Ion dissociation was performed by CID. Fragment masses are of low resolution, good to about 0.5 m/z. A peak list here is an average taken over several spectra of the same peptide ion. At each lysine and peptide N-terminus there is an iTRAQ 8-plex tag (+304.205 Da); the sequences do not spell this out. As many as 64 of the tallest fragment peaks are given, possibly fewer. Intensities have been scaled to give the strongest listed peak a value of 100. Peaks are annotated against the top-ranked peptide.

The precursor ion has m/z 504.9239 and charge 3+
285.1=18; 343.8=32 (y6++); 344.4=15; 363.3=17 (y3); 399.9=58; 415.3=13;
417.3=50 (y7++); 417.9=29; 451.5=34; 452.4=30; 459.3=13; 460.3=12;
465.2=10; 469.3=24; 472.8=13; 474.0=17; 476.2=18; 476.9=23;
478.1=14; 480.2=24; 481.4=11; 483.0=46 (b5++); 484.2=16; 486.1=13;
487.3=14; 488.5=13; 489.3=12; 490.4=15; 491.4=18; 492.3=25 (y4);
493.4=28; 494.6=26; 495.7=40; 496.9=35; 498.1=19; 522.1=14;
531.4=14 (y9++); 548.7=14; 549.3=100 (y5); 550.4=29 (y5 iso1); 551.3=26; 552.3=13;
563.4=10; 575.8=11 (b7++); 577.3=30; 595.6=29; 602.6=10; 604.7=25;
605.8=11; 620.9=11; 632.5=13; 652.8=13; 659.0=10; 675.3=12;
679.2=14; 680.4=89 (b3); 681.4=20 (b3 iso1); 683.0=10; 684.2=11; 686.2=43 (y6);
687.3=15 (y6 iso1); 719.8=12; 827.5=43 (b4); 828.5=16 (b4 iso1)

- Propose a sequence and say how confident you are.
  * FVEFHGEGMR - secure, 99%

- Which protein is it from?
  Aconitate hydratase 1 (ACO1, Q42560), residues 281 to 290.

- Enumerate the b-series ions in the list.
  b3, b4, b5 and b7.

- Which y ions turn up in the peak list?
  y3, y4, y5, y6, y7 and y9.